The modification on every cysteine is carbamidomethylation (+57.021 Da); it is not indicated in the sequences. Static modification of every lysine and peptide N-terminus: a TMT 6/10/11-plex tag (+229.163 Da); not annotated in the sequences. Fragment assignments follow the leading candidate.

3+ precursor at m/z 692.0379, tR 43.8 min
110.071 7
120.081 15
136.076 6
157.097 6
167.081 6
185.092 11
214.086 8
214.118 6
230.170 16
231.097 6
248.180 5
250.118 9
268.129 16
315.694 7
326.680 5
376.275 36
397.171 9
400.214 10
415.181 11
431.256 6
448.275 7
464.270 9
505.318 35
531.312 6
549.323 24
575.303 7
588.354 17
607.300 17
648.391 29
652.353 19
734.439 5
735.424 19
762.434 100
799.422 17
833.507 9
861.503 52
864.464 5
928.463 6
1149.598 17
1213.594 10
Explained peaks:
- y1 +K, 376.28
- y2 +E, 505.32
- y3 +M(ox), 652.35
- y3 2+, 326.68
- y4 +F, 799.42
- y4 2+, 400.21
- y5 +E, 928.46
- y8 +PST, 1213.59
- y8 2+, 607.30
- b2 +AF, 448.28
- b3 +T, 549.32
- b4 +V, 648.39
- b5 +N, 762.43
- b6 +V, 861.50
- y3-CH4SO, 588.35
- y4-CH4SO, 735.42
- y5-CH4SO, 864.46
- y8-CH4SO, 1149.60
- y8-CH4SO 2+, 575.30
- b3-H2O, 531.31
- a5, 734.44
- a6, 833.51
- int(PS-CO), 157.10
- int(PS-H2O), 167.08
- int(PS), 185.09
- int(VN), 214.12
- int(TE), 231.10
- int(PSTE), 415.18
- imm. F, 120.08
- intact tag, 230.17
Sequences that fit:
* AFTVNVPSTEFM(ox)EK, probability 0.99
Mods: oxidation on M12 | Chemical formula: C88[13C]8H150N18[15N]2O28S | Monoisotopic mass: 2073.0858 Da | Matched intensity: 87% | Cleavages seen: 10 of 13 | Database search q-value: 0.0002 | Protein match: Flavin reductase family protein (DQK91_03870, A0A6P1ZL31) | Residues: 64-77 | Order not shown by the fragments: A1-F2, P7-T9

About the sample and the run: Biological source: Oceanidesulfovibrio marinus. Sample details: run type: fraction series; strain: CS1; material: cells. The protease used was trypsin. Peptides were fragmented with HCD and the spectra were recorded on Q Exactive Plus.